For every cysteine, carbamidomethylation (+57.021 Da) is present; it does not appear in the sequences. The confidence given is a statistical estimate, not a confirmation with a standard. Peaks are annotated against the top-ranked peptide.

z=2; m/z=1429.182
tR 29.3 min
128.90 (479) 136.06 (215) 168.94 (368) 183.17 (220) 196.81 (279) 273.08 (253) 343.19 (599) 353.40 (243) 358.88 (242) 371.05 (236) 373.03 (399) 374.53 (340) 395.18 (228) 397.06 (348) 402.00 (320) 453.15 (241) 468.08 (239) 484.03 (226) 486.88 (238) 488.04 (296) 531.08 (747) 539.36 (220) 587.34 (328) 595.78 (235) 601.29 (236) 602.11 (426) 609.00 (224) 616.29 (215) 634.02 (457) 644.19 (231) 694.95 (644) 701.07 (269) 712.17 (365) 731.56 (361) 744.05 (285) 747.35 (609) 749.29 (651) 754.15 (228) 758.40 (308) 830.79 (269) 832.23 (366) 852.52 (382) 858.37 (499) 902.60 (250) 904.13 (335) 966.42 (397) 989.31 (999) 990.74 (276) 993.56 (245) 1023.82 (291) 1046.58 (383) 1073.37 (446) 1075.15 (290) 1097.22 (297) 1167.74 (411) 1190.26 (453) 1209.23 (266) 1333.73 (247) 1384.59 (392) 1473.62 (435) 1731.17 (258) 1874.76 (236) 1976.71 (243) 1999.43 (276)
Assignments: 343.19 y3 +PVK | 531.08 y5 +ST | 644.19 y6 +I | 1190.26 y11 | 1473.62 y14 +PAN[Deamidated] | 747.35 b6 | 989.31 b8 +LE | 1384.59 b11 +TYM | 128.90 y1-H2O | 468.08 b4-H2O | 616.29 b5-NH3 | 1073.37 b9-NH3 | 136.06 imm(Y)
Possible identities:
1) IKDEFNLETYMPAN[Deamidated]GETCVISTPVK - 70%
2) other - 30%

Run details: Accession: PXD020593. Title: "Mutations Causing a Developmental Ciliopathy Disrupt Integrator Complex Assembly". Species listed for the study: Drosophila melanogaster and Homo sapiens. The enzyme used for digestion was trypsin. The instrument was Orbitrap Fusion. Fragments were measured at unit resolution, so match them within 0.5 m/z.